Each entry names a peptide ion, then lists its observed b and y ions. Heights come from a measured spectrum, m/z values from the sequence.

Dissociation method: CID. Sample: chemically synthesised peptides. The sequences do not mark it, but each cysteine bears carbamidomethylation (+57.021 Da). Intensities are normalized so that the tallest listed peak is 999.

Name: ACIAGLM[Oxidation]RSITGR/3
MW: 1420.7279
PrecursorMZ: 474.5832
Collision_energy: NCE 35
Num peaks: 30
167.10 1 y3^2
175.12 14 y1
223.64 2 y4^2
232.08 199 b2
232.14 199 y2
267.16 4 y5^2
333.19 29 y3
345.16 102 b3
345.21 102 y6^2
416.20 59 b4
418.72 41 y7^2
445.22 27 b8^2
446.27 81 y4
473.22 1 b5
475.27 1 y8^2
488.74 16 b9^2
503.78 233 y9^2
533.30 13 y5
539.30 414 y10^2
545.28 24 b10^2
586.30 10 b6
595.80 999 b11^2
595.84 999 y11^2
624.32 10 b12^2
675.85 18 y12^2
689.41 5 y6
733.34 4 b7
836.44 1 y7
889.44 1 b8
976.47 1 b9

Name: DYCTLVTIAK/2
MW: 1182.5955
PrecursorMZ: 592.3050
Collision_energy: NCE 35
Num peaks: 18
218.15 65 y2
279.10 231 b2
331.23 51 y3
373.24 3 y7^2
432.28 421 y4
439.13 354 b3
453.26 698 y8^2
531.35 349 y5
534.79 98 y9^2
540.18 276 b4
644.43 814 y6
653.26 155 b5
745.48 732 y7
752.33 275 b6
853.38 44 b7
905.51 999 y8
966.46 129 b8
1037.50 99 b9

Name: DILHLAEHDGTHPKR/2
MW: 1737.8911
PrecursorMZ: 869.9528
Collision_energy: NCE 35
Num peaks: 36
303.21 12 y2
342.20 14 b3
400.27 245 y3
405.71 6 y7^2
465.25 10 b8^2
474.24 8 y8^2
479.26 265 b4
537.33 125 y4
551.27 4 b10^2
574.28 34 y10^2
592.35 306 b5
630.83 44 y11^2
638.37 38 y5
663.38 198 b6
670.32 7 b12^2
695.39 999 y6
699.36 611 y12^2
718.85 12 b13^2
755.90 146 y13^2
782.90 23 b14^2
792.43 339 b7
810.42 269 y7
812.44 476 y14^2
929.48 152 b8
947.48 472 y8
1044.51 678 b9
1076.52 308 y9
1101.53 34 b10
1147.56 705 y10
1202.58 42 b11
1260.64 321 y11
1339.64 214 b12
1397.70 58 y12
1436.69 1 b13
1510.79 5 y13
1564.79 243 b14

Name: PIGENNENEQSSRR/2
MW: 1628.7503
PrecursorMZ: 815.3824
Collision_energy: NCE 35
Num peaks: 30
268.17 59 b3
331.22 41 y2
397.21 182 b4
418.25 42 y3
438.72 87 y7^2
503.24 19 y8^2
505.28 72 y4
511.25 125 b5
560.26 41 y9^2
617.28 999 y10^2
625.29 90 b6
633.34 476 y5
681.80 90 y11^2
710.31 610 y12^2
728.33 124 b13^2
754.34 273 b7
762.39 116 y6
766.86 270 y13^2
868.38 56 b8
876.43 487 y7
997.42 244 b9
1005.47 67 y8
1119.51 50 y9
1125.48 50 b10
1212.51 14 b11
1233.56 22 y10
1299.54 9 b12
1419.62 40 y12
1455.65 573 b13
1532.70 2 y13

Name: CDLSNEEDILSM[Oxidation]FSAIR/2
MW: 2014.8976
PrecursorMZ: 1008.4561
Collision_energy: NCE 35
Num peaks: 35
276.06 1 b2
288.20 18 y2
359.24 70 y3
389.15 90 b3
446.27 139 y4
476.18 33 b4
527.29 17 y9^2
590.22 34 b5
593.34 261 y5
649.33 9 y11^2
719.27 60 b6
740.38 189 y6
814.39 42 y14^2
827.41 999 y7
848.31 83 b7
870.93 67 y15^2
928.44 52 y16^2
940.49 828 y8
963.34 152 b8
1053.58 185 y9
1076.42 198 b9
1168.60 284 y10
1189.50 254 b10
1276.54 56 b11
1297.65 280 y11
1423.57 56 b12
1426.69 120 y12
1540.73 121 y13
1570.64 55 b13
1627.76 116 y14
1657.67 45 b14
1728.71 83 b15
1740.85 23 y15
1841.79 109 b16
1855.87 1 y16

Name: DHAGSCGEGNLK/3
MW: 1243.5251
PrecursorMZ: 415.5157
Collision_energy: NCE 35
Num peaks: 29
127.05 2 b2^2
147.11 56 y1
191.08 6 b4^2
216.13 17 y4^2
253.09 9 b2
260.20 130 y2
280.66 59 y5^2
309.17 362 y6^2
314.61 564 b6^2
324.13 29 b3
343.12 346 b7^2
374.24 83 y3
381.15 100 b4
389.18 387 y7^2
407.64 760 b8^2
431.26 995 y4
436.15 53 b9^2
461.21 48 y9^2
468.18 156 b5
493.18 147 b10^2
549.72 312 b11^2
560.30 365 y5
565.26 166 y11^2
617.33 999 y6
628.21 261 b6
685.24 89 b7
814.28 6 b8
871.30 1 b9
985.34 7 b10

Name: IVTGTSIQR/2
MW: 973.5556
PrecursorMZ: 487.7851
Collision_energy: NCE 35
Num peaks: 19
175.12 24 y1
213.16 303 b2
252.15 1 y4^2
303.18 31 y2
314.21 71 b3
331.19 1 y6^2
371.23 13 b4
381.71 143 y7^2
416.26 37 y3
431.24 17 y8^2
472.28 28 b5
503.29 75 y4
559.31 11 b6
604.34 51 y5
661.36 143 y6
672.39 9 b7
762.41 999 y7
800.45 20 b8
861.48 15 y8